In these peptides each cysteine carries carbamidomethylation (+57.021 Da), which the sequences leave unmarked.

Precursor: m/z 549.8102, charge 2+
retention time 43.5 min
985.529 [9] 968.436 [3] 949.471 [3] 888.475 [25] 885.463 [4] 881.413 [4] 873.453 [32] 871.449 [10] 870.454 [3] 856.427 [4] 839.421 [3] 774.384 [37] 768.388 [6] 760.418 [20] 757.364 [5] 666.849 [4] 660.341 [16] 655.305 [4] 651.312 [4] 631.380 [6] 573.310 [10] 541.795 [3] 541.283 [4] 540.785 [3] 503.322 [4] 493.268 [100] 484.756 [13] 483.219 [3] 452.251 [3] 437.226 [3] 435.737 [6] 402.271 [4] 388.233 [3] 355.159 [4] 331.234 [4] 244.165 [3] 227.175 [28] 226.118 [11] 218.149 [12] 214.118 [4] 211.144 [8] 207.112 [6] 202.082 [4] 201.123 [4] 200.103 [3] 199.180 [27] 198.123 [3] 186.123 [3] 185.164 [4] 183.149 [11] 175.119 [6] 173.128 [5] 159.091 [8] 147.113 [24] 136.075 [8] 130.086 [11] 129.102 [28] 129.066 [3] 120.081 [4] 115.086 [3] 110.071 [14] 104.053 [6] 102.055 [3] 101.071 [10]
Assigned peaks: 147.11 (y1), 218.15 (y2), 331.23 (y3), 402.27 (y4), 503.32 (y5), 631.38 (y6), 760.42 (y7), 888.48 (y8), 985.53 (y9), 493.27 (y9 2+), 211.14 (b2), 768.39 (b7), 129.10 (y1-H2O), 130.09 (y1-NH3), 201.12 (y2-NH3), 871.45 (y8-NH3), 435.74 (y8-H2O 2+), 484.76 (y9-NH3 2+), 183.15 (a2), 198.12 (PQ-CO internal), 226.12 (PQ internal), 355.16 (PQE internal), 483.22 (PQEQ internal), 655.31 (PQEQTA internal), 101.07 (immonium Q), 102.06 (immonium E)
Suggested sequence: LPQEQTALAK
Probability: 99%
Modifications: none
Molecular formula: C48H83N13O16
Calculated monoisotopic mass: 1097.6081 Da
Precursor mass error: -2.0 ppm
Intensity explained: 54%
Order not fixed by the main ion series: none

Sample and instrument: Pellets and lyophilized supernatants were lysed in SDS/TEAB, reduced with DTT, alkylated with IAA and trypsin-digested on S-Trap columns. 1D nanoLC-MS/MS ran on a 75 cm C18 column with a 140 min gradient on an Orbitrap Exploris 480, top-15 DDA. Protease: trypsin. Peptides were fragmented with HCD and the spectra were recorded on Orbitrap Exploris 480.